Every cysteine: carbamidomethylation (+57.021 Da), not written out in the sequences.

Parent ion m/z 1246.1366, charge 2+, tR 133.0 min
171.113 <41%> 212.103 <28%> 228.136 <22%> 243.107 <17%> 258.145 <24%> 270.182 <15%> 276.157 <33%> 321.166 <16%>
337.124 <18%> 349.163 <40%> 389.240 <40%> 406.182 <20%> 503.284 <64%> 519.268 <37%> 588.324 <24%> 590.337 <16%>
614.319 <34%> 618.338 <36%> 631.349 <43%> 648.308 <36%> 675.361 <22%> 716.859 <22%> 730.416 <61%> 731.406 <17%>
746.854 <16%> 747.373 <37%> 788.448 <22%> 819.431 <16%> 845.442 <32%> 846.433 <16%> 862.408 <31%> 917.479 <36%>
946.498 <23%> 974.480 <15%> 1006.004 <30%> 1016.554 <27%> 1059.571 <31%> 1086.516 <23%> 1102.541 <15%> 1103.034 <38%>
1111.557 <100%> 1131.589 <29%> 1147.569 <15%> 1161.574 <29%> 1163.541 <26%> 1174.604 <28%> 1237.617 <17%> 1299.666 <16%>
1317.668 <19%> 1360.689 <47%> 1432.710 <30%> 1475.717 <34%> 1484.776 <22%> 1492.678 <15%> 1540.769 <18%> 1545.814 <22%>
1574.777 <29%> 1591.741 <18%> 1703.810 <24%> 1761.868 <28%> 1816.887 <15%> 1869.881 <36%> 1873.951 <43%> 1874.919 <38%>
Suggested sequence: VAVPNHGLEVDSVDLTDVQNLEK
Reliability: 99%
Theoretical neutral mass: 2490.2602 Da
From protein: Putative cystathionine gamma-lyase 2 (cth-2, P55216)
Position in protein: 113-135
Order not fixed by the main ion series: V1-A2, P4-N5, S12-V13, E22-K23
Peak assignments:
276.157 y2
389.240 y3
503.284 y4
631.349 y5
730.416 y6
845.442 y7
946.498 y8
1059.571 y9
1174.604 y10
1360.689 y12
1475.717 y13
1574.777 y14
1703.810 y15
1816.887 y16
1873.951 y17
1006.004 y18²⁺
1111.557 y20²⁺
171.113 b2
270.182 b3
618.338 b6
675.361 b7
788.448 b8
917.479 b9
1016.554 b10
1131.589 b11
1317.668 b13
1432.710 b14
716.859 b14²⁺
1545.814 b15
1761.868 b17
258.145 y2-H2O
614.319 y5-NH3
1102.541 y20-H2O²⁺
1103.034 y20-NH3²⁺
1299.666 b13-H2O
1237.617 prec-NH3²⁺
212.103 int. PN
228.136 int. VQ
243.107 int. QN
349.163 int. PNH
406.182 int. PNHG
519.268 int. PNHGL
648.308 int. PNHGLE

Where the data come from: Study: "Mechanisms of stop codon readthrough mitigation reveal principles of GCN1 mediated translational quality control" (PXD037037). Species listed for the study: Caenorhabditis elegans and Homo sapiens. Proteolytic enzyme: trypsin. Spectra were acquired by HCD fragmentation; the instrument was Q Exactive HF.